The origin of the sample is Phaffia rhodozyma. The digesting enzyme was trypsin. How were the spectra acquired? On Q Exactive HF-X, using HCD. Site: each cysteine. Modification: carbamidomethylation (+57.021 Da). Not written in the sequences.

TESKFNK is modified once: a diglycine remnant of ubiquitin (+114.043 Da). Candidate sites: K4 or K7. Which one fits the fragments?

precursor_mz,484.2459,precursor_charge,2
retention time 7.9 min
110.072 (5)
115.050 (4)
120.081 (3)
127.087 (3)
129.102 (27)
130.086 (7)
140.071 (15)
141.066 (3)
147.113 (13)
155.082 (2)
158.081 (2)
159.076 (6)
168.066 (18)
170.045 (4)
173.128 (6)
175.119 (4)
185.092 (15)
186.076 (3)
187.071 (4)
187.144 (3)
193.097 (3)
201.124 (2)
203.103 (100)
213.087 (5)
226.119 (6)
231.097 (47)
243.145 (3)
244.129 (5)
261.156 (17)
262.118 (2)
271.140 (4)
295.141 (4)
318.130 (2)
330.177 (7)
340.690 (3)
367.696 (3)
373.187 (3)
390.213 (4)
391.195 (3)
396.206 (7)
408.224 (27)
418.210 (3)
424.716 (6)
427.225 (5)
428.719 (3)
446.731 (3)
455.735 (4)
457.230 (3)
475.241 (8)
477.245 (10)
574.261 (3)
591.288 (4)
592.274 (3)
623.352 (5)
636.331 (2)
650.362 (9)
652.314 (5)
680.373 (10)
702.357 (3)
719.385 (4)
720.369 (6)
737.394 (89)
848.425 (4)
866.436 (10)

Modified at K4: TESK(+114.04)FNK. The observation of y1 at 147.113 and y3 at 408.224 is consistent with K4 and inconsistent with K7.

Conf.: 0.99
Marked peaks: 147.113 (y1), 261.156 (y2), 408.224 (y3), 650.362 (y4), 737.394 (y5), 866.436 (y6), 231.097 (b2), 318.130 (b3), 129.102 (y1-H2O), 130.086 (y1-NH3), 243.145 (y2-H2O), 244.129 (y2-NH3), 390.213 (y3-H2O), 391.195 (y3-NH3), 719.385 (y5-H2O), 720.369 (y5-NH3), 848.425 (y6-H2O), 424.716 (y6-H2O++), 213.087 (b2-H2O), 203.103 (a2), 475.241 (parent-H2O++), 262.118 (internal FN), 330.177 (internal SK(+114.04)), 477.245 (internal SK(+114.04)F), 591.288 (internal SK(+114.04)FN), 120.081 (immonium F)